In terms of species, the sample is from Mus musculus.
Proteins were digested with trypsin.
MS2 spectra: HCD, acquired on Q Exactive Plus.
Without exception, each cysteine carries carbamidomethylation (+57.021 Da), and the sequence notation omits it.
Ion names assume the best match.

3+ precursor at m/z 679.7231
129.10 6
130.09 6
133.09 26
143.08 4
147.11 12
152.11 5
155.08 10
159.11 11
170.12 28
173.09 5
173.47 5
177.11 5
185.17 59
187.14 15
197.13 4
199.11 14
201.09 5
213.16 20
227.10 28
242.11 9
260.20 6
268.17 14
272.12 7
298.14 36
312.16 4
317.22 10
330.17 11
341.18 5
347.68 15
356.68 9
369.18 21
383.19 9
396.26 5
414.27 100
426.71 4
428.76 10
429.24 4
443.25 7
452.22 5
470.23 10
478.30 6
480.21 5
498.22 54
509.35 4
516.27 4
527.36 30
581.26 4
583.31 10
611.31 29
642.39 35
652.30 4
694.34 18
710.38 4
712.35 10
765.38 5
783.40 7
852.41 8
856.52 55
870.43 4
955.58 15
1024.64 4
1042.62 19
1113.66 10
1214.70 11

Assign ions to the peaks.
147.11 → y1 +K
260.20 → y2 +L
317.22 → y3 +G
159.11 → y3++
414.27 → y4 +P
527.36 → y5 +L
642.39 → y6 +D
856.52 → y7 +K[hydroxyisobutyryl]
428.76 → y7++
955.58 → y8 +V
478.30 → y8++
1042.62 → y9 +S
1113.66 → y10 +A
1214.70 → y11 +T
213.16 → b2 +LV
710.38 → b7
129.10 → y1-H2O
130.09 → y1-NH3
396.26 → y4-H2O
185.17 → a2
143.08 → internal AA
155.08 → internal PG
173.09 → internal TA
197.13 → internal VP
199.11 → internal PE-CO
201.09 → internal EA
227.10 → internal PE
268.17 → internal LPG
272.12 → internal EAA
298.14 → internal PEA
330.17 → internal K[hydroxyisobutyryl]D
369.18 → internal PEAA
383.19 → internal DLPG
443.25 → internal K[hydroxyisobutyryl]DL
498.22 → internal PEAAE
516.27 → internal SVK[hydroxyisobutyryl]D
611.31 → internal PEAAEI

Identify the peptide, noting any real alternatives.
LVPEAAEITASVK[hydroxyisobutyryl]DLPGLK
Certainty: high
Alternative assignments: -

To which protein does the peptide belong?
Protein RUFY3 (Rufy3, Q9D394), residues 139 to 157.

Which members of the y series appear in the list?
y1, y2, y3, y4, y5, y6, y7, y8, y9, y10 and y11.